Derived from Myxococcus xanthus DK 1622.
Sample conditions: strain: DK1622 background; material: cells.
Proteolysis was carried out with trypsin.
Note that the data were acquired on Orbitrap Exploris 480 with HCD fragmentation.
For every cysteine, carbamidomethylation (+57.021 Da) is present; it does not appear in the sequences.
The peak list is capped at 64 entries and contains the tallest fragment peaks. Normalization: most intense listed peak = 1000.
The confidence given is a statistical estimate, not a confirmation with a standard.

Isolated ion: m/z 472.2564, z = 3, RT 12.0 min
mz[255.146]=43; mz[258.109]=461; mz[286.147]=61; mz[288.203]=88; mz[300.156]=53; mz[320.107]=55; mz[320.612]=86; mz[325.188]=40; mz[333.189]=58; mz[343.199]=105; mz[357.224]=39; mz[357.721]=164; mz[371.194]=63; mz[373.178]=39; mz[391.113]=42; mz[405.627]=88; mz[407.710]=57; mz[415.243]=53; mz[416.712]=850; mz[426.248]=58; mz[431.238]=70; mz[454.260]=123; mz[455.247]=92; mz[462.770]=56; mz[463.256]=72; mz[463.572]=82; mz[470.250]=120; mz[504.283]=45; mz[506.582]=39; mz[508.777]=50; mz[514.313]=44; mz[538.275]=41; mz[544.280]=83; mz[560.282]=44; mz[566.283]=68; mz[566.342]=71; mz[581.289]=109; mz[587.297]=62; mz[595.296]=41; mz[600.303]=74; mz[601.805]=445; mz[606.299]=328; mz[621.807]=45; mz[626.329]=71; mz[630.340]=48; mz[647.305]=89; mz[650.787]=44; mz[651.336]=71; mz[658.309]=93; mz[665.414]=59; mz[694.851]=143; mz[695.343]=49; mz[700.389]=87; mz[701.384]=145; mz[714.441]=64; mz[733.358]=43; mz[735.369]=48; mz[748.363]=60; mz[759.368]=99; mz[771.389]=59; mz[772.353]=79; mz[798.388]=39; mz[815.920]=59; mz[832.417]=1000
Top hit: LVADAIPQHHGTR
How sure: 99%
Cleavages seen: 8 of 12 | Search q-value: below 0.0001 | Organism: Myxococcus xanthus | Order taken from the database: A5-I6, Q8-H9, G11-R13
Interpreted peaks: 832.417 [y7]; 416.712 [y7^2]; 258.109 [internal-ADA]; 601.805 [y11^2]; 470.250 [y4]; 658.309 [internal-PQHHGT]; 651.336 [y12^2]; 566.283 [y10^2]; 371.194 [internal-ADAI]; 333.189 [y3]; 407.710 [y7-H2O^2]; 300.156 [internal-DAI]; 508.777 [y9^2]; 735.369 [y6]
Another precursor seems to contribute: GGVRPVVTSEANAR/3 at m/z 471.59, with 431.238 [y4]; 560.282 [y5]; 566.342 [b6]; 665.414 [b7]; 748.363 [y7]